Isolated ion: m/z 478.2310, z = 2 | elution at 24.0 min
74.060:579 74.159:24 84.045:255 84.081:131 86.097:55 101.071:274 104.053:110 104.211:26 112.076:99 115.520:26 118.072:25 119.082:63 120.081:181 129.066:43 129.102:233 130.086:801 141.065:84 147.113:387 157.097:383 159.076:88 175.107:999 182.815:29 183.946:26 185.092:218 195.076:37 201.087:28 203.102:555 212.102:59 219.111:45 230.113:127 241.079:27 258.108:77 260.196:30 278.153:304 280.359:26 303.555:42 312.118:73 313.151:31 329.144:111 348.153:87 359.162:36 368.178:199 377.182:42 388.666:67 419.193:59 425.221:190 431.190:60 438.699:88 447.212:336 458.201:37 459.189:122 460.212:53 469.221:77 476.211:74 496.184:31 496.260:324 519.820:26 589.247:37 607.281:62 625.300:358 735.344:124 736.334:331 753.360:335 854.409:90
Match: TTQEAFMK - confident
Elemental formula: C41H66N10O14S; Theoretical neutral mass: 954.4481 Da; Mass error: -0.6 ppm; Share of listed intensity explained: 78%; Organism: Bos taurus; Order taken from the database: none
Peak labels: a1 at 74.06, imm E-H2O at 84.05, imm K-NH3 at 84.08, imm Q at 101.07, imm M at 104.05, imm F at 120.08, y1-H2O at 129.10, y1-NH3 at 130.09, y1 at 147.11, a2 at 175.11, b2-H2O at 185.09, EA internal at 201.09, b2 at 203.10, TQ-H2O internal at 212.10, AF internal at 219.11, TQ internal at 230.11, QE internal at 258.11, y2 at 278.15, y5++ at 313.15, QEA internal at 329.14, EAF internal at 348.15, y6-H2O++ at 368.18, y6++ at 377.18, y7-NH3++ at 419.19, y3 at 425.22, parent-H2O++ at 469.22, QEAF internal at 476.21, y4 at 496.26, y5 at 625.30, y6-H2O at 735.34, y6-NH3 at 736.33, y6 at 753.36, y7 at 854.41

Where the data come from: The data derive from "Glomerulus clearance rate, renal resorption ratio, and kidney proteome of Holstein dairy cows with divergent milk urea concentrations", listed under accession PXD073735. Sample organism: Bos taurus. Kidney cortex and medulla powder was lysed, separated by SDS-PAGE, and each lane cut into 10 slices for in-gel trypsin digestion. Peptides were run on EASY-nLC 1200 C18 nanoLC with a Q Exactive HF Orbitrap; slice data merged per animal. Protease for the digest: trypsin. Spectra from Q Exactive HF.